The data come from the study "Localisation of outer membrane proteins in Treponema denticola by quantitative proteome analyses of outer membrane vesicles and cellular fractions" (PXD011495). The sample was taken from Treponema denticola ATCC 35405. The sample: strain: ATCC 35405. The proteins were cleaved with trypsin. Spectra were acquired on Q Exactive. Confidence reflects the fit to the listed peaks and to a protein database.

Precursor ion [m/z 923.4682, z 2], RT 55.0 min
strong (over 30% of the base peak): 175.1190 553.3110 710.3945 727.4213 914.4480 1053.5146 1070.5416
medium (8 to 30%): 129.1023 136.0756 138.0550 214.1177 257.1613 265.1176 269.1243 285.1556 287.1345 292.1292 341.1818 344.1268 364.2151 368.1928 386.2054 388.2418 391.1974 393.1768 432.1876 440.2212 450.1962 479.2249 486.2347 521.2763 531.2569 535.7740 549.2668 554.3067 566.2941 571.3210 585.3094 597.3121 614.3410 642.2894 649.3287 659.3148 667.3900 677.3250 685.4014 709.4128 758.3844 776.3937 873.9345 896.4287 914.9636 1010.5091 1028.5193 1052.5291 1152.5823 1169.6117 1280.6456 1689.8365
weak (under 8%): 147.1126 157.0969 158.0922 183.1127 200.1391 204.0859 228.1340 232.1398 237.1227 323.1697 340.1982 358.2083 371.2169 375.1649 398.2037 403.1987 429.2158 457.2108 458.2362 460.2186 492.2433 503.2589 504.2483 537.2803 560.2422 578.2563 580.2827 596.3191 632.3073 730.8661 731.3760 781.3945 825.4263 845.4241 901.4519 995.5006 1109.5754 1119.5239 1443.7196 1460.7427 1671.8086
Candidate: VGGATYQVPMDIPEGRR [99%]
Mods: none
Theoretical neutral mass: 1844.9203 Da
Precursor mass error: +0.8 ppm
Share of listed intensity explained: 67%
Cleavages seen: 12 of 16
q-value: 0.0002
Species: Treponema denticola
Measured neutral mass: 1844.922 Da
Order taken from the database: P9-D11, P13-E14, G15-R16
Fragment matches:
y(6): 727.42
y(9)-NH3: 1053.51
y(1): 175.12
y(9): 1070.54
y(6)-NH3: 710.39
y(3): 388.24
b(7): 677.33
b(5)-H2O: 368.19
y(5)-NH3: 597.31
internal YQ: 292.13
b(6)-H2O: 531.26
b(7)-H2O: 659.31
y(5): 614.34
y(6)-H2O: 709.41
b(8): 776.39
imm. Y: 136.08
y(9) 2+: 535.77
internal TYQ: 393.18
b(3): 214.12
internal PMD: 344.13
a(2): 129.10
y(9)-H2O: 1052.53
b(8)-H2O: 758.38
a(4): 257.16
y(10)-NH3: 1152.58
y(15): 1689.84
b(4): 285.16
internal GGAT: 287.13
b(6): 549.27
y(11)-NH3: 1280.65
y(10) 2+: 585.31
internal YQV: 391.20
y(10): 1169.61
a(7): 649.33
b(5): 386.21
internal TY: 265.12
y(16) 2+: 873.93
internal TY-CO: 237.12
y(3)-NH3: 371.22
y(12) 2+: 730.87
y(13) 2+: 781.39
b(16): 1671.81
b(11): 1119.52
internal TYQV: 492.24
a(5): 358.21
internal QV: 228.13
y(15) 2+: 845.42
internal QV-CO: 200.14
internal TYQ-H2O: 375.16
internal PMDI: 457.21
b(2): 157.10
y(1)-NH3: 158.09
y(7)-NH3: 825.43
y(12): 1460.74